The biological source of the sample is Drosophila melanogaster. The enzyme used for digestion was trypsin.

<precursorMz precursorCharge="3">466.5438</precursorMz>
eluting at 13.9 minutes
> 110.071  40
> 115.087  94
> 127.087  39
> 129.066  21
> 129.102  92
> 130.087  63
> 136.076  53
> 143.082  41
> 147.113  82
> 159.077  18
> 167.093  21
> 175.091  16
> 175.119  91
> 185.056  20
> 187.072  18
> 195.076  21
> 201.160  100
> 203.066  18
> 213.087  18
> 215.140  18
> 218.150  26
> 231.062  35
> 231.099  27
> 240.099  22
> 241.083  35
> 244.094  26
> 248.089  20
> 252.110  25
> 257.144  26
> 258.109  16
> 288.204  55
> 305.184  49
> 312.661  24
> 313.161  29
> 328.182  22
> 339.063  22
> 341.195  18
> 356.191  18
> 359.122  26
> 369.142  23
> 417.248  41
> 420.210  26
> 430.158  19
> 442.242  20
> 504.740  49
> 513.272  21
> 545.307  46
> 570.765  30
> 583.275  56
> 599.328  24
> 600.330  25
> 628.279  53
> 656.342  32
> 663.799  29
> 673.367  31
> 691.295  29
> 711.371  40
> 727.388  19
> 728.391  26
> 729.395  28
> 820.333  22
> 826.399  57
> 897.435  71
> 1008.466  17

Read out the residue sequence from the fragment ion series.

The precursor sits at m/z 466.5438 with charge 3+, so the neutral mass is 1396.610 Da.

Start at 19.018 (water plus a proton) and follow the y series from the C-terminus:
y1 147.113: +128.095 = K
y2 218.150: +71.037 = A
y3 305.184: +87.034 = S
y4 420.210: +115.026 = D
y5 583.275: +163.065 = Y
y6 711.371: +128.096 = K
y7 826.399: +115.028 = D
y8 897.435: +71.036 = A
Remaining mass between the last y ion and MH+: 500.18 = an unassigned stretch

b ions in order from the N-terminus, measured from a proton (1.007):
b2 143.082: +142.075 = a mass that would fit A + A
b3 258.109: +115.027 = D

The complement of y 897.435 lies 243.08 from b 258.109: possibly D + Q, or E + N (order not shown)

Combined: [142.075]D[243.08]ADKYDSAK. These steps give only the mass of each gap.

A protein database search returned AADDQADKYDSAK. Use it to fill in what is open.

142.075 = AA (calculated 142.074)
243.08 = DQ (calculated 243.086)
Its calculated mass is 1396.611 Da, and the precursor gives 1396.610.

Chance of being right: 0.99
Peak assignments: 115.087 is a2, 129.102 is y1-H2O, 147.113 is y1, 897.435 is y8, 130.087 is y1-NH3, 826.399 is y7, 583.275 is y5, 628.279 is y11++, 136.076 is immonium Y, 305.184 is y3, 504.740 is y9-NH3++, 143.082 is b2, 711.371 is y6, 570.765 is y10++, 663.799 is y12++, 420.210 is y4, 359.122 is internal DDQ, 218.150 is y2, 240.099 is b3-H2O, 430.158 is internal ADDQ, 356.191 is y6++, 1008.466 is y9-NH3, 258.109 is b3